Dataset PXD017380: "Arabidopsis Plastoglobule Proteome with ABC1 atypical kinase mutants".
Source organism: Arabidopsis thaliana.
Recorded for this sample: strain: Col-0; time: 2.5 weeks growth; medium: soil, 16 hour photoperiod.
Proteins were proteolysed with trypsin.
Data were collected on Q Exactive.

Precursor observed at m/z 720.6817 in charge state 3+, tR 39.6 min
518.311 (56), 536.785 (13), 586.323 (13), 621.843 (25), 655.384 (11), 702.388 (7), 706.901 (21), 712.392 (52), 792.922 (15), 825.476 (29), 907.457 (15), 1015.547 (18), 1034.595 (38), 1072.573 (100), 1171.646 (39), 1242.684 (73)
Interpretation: AGSMDNGDGIAVGW(kyn)LGHPVFR - 0.90
Mods: oxidation to kynurenine on W14
Calculated monoisotopic mass: 2159.0218 Da
Cleavages seen: 10 of 20
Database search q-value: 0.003
Precursor neutral mass: 2159.023 Da
Peak identities: y4 at 518.311 | y10(2+) at 586.323 | y11(2+) at 621.843 | y13(2+) at 706.901 | y6 at 712.392 | y15(2+) at 792.922 | y7 at 825.476 | y17(2+) at 907.457 | y8 at 1015.547 | y9 at 1072.573 | y10 at 1171.646 | y11 at 1242.684